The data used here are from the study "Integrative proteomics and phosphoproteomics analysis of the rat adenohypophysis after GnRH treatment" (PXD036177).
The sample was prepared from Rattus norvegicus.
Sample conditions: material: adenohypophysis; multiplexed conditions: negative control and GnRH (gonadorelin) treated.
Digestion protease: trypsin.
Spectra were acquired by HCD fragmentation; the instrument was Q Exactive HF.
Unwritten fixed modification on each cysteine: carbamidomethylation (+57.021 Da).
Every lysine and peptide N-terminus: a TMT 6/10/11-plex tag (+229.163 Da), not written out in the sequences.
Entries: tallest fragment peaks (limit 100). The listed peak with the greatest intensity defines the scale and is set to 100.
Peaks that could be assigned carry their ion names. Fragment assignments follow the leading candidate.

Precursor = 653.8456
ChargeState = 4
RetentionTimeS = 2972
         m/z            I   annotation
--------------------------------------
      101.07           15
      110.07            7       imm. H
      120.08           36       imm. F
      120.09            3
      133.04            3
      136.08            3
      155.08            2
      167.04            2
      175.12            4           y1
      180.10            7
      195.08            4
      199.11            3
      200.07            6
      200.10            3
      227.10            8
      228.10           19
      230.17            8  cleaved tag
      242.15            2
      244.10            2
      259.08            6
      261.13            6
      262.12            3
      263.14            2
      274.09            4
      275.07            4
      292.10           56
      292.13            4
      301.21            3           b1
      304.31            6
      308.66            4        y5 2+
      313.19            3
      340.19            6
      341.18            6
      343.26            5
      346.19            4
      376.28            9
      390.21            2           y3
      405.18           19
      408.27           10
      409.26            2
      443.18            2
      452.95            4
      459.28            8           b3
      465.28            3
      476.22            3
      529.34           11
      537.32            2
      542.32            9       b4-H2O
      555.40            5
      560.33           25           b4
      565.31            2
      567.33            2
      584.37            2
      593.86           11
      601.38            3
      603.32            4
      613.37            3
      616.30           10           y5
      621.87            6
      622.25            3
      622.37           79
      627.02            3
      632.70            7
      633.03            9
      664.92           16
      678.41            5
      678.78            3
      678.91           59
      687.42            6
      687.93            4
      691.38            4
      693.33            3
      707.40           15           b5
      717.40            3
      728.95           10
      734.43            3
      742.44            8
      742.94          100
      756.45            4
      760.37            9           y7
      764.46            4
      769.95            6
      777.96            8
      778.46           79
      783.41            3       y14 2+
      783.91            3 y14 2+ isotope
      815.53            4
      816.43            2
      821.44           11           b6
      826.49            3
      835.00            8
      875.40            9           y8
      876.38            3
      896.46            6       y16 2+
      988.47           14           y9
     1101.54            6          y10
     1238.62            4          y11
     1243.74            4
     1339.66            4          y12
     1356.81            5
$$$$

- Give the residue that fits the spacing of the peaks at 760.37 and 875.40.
  Peak-to-peak difference 115.03; matches aspartate (D), residue mass 115.03.

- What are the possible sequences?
  ASATFNPELITHILDGSPENTR, 99%

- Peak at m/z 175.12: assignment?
  The identity of the m/z 175.12 peak is y1: the last residue (R), charge 1+.

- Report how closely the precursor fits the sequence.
  The error is +3.4 ppm, given a calculated m/z of 653.8434.

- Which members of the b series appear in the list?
  b1, b3, b4, b5 and b6.